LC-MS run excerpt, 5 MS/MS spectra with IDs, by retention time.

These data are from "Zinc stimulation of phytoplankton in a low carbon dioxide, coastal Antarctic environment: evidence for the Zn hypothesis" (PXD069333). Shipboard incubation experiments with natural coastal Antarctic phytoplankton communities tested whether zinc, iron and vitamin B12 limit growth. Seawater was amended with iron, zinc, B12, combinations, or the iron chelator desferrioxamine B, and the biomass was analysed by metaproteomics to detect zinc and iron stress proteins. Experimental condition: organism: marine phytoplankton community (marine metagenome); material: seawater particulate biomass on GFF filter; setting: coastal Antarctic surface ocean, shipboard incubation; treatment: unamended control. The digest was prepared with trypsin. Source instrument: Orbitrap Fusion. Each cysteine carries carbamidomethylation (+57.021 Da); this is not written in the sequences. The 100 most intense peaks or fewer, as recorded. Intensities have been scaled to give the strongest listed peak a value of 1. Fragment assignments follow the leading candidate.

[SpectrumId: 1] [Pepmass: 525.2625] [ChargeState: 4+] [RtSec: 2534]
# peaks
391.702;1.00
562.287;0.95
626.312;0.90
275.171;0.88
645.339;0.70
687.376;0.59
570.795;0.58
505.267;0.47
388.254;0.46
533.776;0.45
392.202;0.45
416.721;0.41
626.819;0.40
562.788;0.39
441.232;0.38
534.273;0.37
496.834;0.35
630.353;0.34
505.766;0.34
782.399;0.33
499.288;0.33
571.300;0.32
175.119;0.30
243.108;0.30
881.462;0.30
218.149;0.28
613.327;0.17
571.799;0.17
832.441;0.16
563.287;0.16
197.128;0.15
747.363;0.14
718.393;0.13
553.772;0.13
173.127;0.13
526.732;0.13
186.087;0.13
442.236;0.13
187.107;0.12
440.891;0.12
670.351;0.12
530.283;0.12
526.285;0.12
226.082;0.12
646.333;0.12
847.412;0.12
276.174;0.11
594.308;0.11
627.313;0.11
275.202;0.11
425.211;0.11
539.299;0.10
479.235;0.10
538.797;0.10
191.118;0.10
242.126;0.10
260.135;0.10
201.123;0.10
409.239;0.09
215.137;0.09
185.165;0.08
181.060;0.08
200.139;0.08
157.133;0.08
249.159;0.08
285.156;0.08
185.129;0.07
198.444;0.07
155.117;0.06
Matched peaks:
- 186.09: int. QG
- 200.14: y2-H2O
- 201.12: y2-NH3
- 218.15: y2
- 243.11: int. NQ
- 275.17: y3
- 276.17: y3 iso1
- 285.16: int. VQG
- 388.25: y4
- 391.70: b6²⁺
- 392.20: b6²⁺ iso1
- 441.23: b7²⁺
- 499.29: y5-NH3
- 505.27: b8²⁺
- 505.77: b8²⁺ iso1
- 533.78: b9²⁺
- 534.27: b9²⁺ iso1
- 553.77: b10-NH3²⁺
- 562.29: b10²⁺
- 562.79: b10²⁺ iso1
- 563.29: b10²⁺ iso2
- 613.33: y6-NH3
- 626.31: b11²⁺
- 626.82: b11²⁺ iso1
- 630.35: y6
- 645.34: b5
- 670.35: y7-NH3
- 687.38: y7
- 782.40: b6
- 847.41: y8
- 881.46: b7
Call: M[+15.9949]RELVHVQGGQCGNQIGAK
Estimated confidence: 99%
Other possibilities: none found
Modified residues: oxidation on M1; Formula: C85H144N30O28S2; Theoretical neutral mass: 2097.0208 Da; Cleavages seen: 12 of 18

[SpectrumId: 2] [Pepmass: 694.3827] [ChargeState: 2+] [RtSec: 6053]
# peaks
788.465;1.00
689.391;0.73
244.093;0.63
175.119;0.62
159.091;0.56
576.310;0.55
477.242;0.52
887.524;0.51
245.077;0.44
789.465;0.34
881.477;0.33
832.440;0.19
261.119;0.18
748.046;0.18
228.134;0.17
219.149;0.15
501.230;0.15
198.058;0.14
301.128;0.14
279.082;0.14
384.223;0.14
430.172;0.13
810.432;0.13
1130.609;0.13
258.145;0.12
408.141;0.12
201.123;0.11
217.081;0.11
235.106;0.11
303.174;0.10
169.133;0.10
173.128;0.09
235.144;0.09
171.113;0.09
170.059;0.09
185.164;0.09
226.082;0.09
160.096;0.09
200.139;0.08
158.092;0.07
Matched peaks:
- 158.09: y1-NH3
- 171.11: int. GI
- 175.12: y1
- 200.14: int. IN-CO
- 226.08: int. NE-H2O
- 228.13: int. IN
- 244.09: int. NE
- 258.15: b3
- 477.24: y5
- 501.23: b5
- 576.31: y6
- 689.39: y7
- 788.47: y8
- 789.47: y8 iso1
- 887.52: y9
- 1130.61: y11
Call: SGINEVVLVGGSTR
Estimated confidence: 99%
Other possibilities: none found
Modified residues: none; Formula: C58H102N18O21; Theoretical neutral mass: 1386.7467 Da; Cleavages seen: 7 of 13

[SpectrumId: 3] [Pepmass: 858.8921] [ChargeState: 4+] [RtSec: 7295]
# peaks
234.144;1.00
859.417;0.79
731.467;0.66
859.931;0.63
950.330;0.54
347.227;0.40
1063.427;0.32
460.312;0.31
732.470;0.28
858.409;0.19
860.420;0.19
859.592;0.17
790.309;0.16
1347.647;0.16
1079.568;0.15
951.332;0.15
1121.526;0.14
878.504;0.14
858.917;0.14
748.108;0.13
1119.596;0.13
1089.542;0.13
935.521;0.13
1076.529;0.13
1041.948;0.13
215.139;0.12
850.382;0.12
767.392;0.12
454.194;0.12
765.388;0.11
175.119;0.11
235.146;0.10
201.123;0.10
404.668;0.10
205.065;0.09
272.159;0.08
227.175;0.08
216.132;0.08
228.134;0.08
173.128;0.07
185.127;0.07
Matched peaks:
- 173.13: int. SL-CO
- 201.12: int. SL
- 205.07: int. GM[+15.9949]
- 215.14: int. TL
- 216.13: y2-H2O
- 227.18: int. LL
- 228.13: int. LGG
- 234.14: y2
- 235.15: y2 iso1
- 272.16: int. GTL
- 347.23: y3
- 460.31: y4
- 731.47: y7
- 732.47: y7 iso1
- 767.39: y17-H2O²⁺
- 790.31: b7
- 878.50: y8
- 935.52: y9
- 950.33: b8
- 951.33: b8 iso1
- 1063.43: b9
- 1079.57: y11
- 1089.54: y23-CH4SO²⁺
- 1121.53: y23²⁺
Call: KEAEGCDCLQGFTM[+15.9949]THSLGGGTGSGM[+15.9949]GTLLISK
Estimated confidence: 90%
Other possibilities: none found
Modified residues: oxidation on M14 and oxidation on M26; Formula: C140H230N40O52S4; Theoretical neutral mass: 3431.5466 Da; Cleavages seen: 11 of 32

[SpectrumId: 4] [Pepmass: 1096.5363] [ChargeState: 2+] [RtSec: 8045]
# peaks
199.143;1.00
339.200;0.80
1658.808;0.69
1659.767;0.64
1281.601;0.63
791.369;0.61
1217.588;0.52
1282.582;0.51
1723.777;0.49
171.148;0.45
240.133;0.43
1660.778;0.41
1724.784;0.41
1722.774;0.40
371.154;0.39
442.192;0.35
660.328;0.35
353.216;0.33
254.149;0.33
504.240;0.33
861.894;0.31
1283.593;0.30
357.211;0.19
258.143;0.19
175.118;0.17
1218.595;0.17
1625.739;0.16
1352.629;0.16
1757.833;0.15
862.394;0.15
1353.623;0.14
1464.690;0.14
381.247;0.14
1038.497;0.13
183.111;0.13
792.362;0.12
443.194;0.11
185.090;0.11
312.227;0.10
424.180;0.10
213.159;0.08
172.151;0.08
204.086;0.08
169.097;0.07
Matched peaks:
- 169.10: int. AP
- 171.15: a2
- 172.15: a2 iso1
- 185.09: int. PS
- 199.14: b2
- 213.16: int. VI
- 258.14: y2-H2O
- 312.23: b3
- 371.15: int. PSAD
- 381.25: b4-H2O
- 442.19: int. PSADA
- 443.19: int. PSADA iso1
- 504.24: y4
- 660.33: y6
- 791.37: y7
- 861.89: y16²⁺
- 862.39: y16²⁺ iso1
- 1038.50: y20-NH3²⁺
- 1217.59: y11-CH4SO
- 1218.60: y11-CH4SO iso1
- 1281.60: y11
- 1352.63: y12
- 1353.62: y12 iso1
- 1625.74: y15
- 1722.77: y16
- 1723.78: y16 iso1
- 1724.78: y16 iso2
Call: VVISAPSADAPM[+15.9949]FVMGVNNEK
Estimated confidence: 90%
Other possibilities: none found
Modified residues: oxidation on M12; Formula: C95H154N24O31S2; Theoretical neutral mass: 2191.0653 Da; Cleavages seen: 9 of 20

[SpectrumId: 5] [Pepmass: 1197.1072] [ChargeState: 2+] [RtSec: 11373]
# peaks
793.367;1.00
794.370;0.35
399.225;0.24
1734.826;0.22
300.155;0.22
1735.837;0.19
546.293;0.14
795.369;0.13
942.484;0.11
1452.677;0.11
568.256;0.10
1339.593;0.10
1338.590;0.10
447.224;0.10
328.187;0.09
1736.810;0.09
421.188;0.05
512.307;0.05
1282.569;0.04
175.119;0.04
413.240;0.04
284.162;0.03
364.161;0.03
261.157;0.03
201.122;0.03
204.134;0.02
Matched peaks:
- 204.13: y2
- 261.16: int. LF
- 284.16: int. PSV
- 300.16: int. IDA
- 328.19: b3
- 364.16: y3
- 399.23: b4
- 413.24: int. IDAL
- 421.19: y4
- 447.22: int. DALF
- 512.31: b5
- 568.26: y5
- 793.37: y8
- 794.37: y8 iso1
- 795.37: y8 iso2
- 1338.59: y14
- 1339.59: y14 iso1
- 1734.83: y18
- 1735.84: y18 iso1
Call: VIDALFPSVLGGTCAVPGAFGCGK
Estimated confidence: 90%
Other possibilities: none found
Modified residues: only the fixed ones; Formula: C107H169N27O31S2; Theoretical neutral mass: 2392.1919 Da; Cleavages seen: 10 of 23